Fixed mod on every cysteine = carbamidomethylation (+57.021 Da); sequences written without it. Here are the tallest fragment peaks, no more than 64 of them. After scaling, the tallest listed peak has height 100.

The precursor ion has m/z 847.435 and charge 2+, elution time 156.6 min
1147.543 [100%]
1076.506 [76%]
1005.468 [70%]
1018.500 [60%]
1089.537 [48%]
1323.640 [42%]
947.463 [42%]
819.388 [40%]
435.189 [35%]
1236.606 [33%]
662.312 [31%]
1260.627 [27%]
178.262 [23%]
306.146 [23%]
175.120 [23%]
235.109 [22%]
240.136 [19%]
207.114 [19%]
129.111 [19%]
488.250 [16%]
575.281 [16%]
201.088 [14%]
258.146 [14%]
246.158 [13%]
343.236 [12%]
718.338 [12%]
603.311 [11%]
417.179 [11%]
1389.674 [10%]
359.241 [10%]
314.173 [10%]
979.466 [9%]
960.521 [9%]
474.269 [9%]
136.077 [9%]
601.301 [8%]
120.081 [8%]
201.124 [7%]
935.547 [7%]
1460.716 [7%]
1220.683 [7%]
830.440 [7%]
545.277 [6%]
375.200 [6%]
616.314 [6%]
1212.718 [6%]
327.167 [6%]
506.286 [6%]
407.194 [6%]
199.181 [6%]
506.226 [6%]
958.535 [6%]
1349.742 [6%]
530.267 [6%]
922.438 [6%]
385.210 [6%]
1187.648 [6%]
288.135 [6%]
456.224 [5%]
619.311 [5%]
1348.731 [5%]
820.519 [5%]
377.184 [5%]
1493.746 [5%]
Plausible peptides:
1) LSGLSFAAVWSSPSER: firm
Molecular formula: C76H116N20O24
Precursor neutral mass: 1692.855 Da
Ion assignments: 1018.50 -> y9 | 1089.54 -> y10 | 1323.64 -> y12 | 947.46 -> y8 | 1236.61 -> y11 | 662.31 -> y6 | 175.12 -> y1 | 240.14 -> b3-H2O | 488.25 -> y4 | 575.28 -> y5 | 258.15 -> b3 | 120.08 -> imm. F | 201.12 -> b2 | 545.28 -> y10++ | 377.18 -> int. SFAA | 1493.75 -> y14
Apparently also in the isolation window: SFAEIAAWTDEDIAR [z=2] - 235.11 -> b2 | 246.16 -> y2 | 306.15 -> b3 | 359.24 -> y3 | 435.19 -> b4 | 474.27 -> y4 | 603.31 -> y5 | 619.31 -> b6 | 718.34 -> y6 | 819.39 -> y7 | 1005.47 -> y8 | 1076.51 -> y9 | 1147.54 -> y10 | 1260.63 -> y11 | 1389.67 -> y12 | 1460.72 -> y13

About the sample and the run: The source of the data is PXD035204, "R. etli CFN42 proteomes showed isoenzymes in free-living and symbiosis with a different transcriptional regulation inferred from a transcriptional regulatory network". Source organism: Rhizobium etli CFN 42. Experimental condition: strain: CFN42; material: bacteroids from root nodules; setting: symbiosis with Phaseolus vulgaris; time: 18 days post-inoculation. Protein cleavage by trypsin. Tandem mass spectra were obtained on LTQ by means of HCD fragmentation.